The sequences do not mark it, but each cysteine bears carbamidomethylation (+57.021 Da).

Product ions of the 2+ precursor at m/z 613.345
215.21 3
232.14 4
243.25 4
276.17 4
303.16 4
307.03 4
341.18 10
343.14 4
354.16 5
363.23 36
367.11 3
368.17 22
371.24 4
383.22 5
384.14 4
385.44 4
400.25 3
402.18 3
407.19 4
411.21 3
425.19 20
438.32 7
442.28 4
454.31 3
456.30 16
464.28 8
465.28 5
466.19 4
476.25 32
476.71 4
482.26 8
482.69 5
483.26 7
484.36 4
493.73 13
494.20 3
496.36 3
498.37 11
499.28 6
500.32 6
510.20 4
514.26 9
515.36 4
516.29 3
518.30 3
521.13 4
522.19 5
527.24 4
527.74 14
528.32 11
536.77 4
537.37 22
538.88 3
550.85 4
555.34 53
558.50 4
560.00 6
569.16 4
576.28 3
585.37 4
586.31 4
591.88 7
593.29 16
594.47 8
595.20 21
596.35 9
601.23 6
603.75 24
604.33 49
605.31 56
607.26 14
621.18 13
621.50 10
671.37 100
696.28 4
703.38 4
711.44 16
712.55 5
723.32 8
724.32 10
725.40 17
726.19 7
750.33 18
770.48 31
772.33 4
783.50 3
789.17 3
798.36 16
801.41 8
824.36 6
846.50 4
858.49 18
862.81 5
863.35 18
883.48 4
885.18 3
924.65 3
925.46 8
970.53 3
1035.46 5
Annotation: 303.16 y2 +QR; 671.37 y6; 770.48 y7 +V; 883.48 y8 +L; 970.53 y9 +S; 343.14 b4; 456.30 b5 +L; 555.34 b6 +V; 723.32 b8 +PA; 438.32 b5-18; 537.37 b6-18; 604.33 precursor-18^2; 605.31 precursor-17^2
Candidate: LAASLVPAEAQR
Certainty: 0.99
PTMs: none | Chemical formula: C53H92N16O17 | Monoisotopic mass: 1224.6826 Da | Intensity explained: 34% | Backbone bonds with an ion: 6 of 11 | Species: Prymnesium parvum | Observed mass: 1224.675 Da | Stretches of unproven order: L1-A3, P7-A8, E9-A10, Q11-R12

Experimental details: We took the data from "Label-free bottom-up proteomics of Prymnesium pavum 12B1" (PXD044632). The sample comes from Prymnesium parvum. Recorded for this sample: strain: 12B1; material: lyophilized cell pellet; extract: tryptic peptides (urea/SDS lysate). Cleavage enzyme: trypsin. Which instrument and fragmentation? Orbitrap Fusion and CID. MS2 resolution: low (0.5 m/z tolerance).